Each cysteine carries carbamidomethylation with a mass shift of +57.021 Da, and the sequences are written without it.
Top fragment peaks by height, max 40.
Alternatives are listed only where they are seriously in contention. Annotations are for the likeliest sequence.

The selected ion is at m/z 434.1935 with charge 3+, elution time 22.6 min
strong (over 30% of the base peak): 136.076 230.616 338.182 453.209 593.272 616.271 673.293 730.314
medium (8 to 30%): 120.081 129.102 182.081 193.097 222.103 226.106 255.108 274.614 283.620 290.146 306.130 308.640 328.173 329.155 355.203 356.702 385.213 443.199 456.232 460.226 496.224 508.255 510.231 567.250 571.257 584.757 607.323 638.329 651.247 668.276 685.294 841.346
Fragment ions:
ion	m/z
Imm-Y	136.076
y1	182.081
b4²⁺	222.103
b6-NH3²⁺	306.130
y4²⁺	308.640
internal GRN	328.173
b3	329.155
y2	338.182
b4	443.199
y3	453.209
internal GRNQ	456.232
b5	571.257
y10-NH3²⁺	584.757
y10²⁺	593.272
y4	616.271
b7-NH3	668.276
y5	673.293
b7	685.294
y6	730.314
y7-NH3	841.346
Putative IDs:
#1 N[Deamidated]GRNQGGYDRY (98%)
Theoretical neutral mass: 1299.5592 Da
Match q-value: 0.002
Species: Homo sapiens
Measured neutral mass: 1299.559 Da
Stretches of unproven order: G2-R3

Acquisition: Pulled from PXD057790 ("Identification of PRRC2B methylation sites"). Organism(s): Homo sapiens. The study asks whether arginines in the RG-rich regions of the human RNA-binding protein PRRC2B are methylated. HA-tagged PRRC2B was immunoprecipitated from transfected HEK 293T cells, digested with chymotrypsin and analysed by LC-MS/MS to map methylated arginines. Sample conditions: strain: HEK 293T; extract: chymotrypsin digest. Peptides were generated by digestion with chymotrypsin. Instrument used: Q Exactive. Fragmentation used: HCD.